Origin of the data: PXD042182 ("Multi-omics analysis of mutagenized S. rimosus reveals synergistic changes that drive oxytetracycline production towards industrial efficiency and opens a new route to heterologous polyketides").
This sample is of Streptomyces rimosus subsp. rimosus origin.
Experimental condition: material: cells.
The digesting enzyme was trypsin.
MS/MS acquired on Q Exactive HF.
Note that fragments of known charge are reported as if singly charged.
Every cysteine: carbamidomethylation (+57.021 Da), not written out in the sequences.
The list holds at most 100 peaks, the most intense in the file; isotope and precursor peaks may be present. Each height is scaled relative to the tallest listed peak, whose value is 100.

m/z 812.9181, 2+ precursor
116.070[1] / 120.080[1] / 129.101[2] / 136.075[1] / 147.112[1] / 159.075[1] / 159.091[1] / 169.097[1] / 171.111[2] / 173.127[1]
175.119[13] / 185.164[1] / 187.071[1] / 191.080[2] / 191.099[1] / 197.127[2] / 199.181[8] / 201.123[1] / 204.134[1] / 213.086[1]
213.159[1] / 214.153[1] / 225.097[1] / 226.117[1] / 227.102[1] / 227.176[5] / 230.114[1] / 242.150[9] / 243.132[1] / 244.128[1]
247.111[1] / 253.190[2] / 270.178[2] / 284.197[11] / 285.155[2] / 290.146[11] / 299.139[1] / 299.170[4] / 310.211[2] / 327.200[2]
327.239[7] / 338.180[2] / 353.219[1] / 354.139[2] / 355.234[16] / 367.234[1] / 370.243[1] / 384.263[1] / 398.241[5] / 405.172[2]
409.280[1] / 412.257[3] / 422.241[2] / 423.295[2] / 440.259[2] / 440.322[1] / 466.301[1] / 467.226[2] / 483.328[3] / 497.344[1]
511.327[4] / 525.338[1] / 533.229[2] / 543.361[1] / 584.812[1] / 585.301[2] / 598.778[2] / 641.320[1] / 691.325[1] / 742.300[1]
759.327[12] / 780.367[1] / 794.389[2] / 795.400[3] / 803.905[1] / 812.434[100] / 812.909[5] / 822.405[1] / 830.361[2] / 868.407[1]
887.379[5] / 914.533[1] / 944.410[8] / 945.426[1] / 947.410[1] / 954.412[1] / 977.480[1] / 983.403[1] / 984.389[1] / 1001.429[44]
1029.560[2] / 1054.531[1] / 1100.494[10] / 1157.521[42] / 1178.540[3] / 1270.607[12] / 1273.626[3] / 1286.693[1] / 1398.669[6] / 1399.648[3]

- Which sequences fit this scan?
  LIGAIGVGGGAPEQDDR
Est. probability: 99%
Alternatives: none in contention

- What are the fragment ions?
  175.119 [y1], 290.146 [y2], 405.172 [y3], 533.229 [y4], 759.327 [y6], 830.361 [y7], 887.379 [y8], 944.410 [y9], 1001.429 [y10], 1100.494 [y11], 1157.521 [y12], 1270.607 [y13], 1398.669 [y15], 227.176 [b2], 284.197 [b3], 355.234 [b4], 525.338 [b6], 742.300 [y6-17], 983.403 [y10-18], 984.389 [y10-17], 691.325 [y15-17^2+], 199.181 [a2], 327.239 [a4], 497.344 [a6], 803.905 [precursor-18^2+], 169.097 [internal AP], 171.111 [internal IG], 226.117 [internal GAP], 227.102 [internal PE], 242.150 [internal IGA], 299.170 [internal GAIG], 327.200 [internal IGVG]

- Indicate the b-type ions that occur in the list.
  b2, b3, b4 and b6.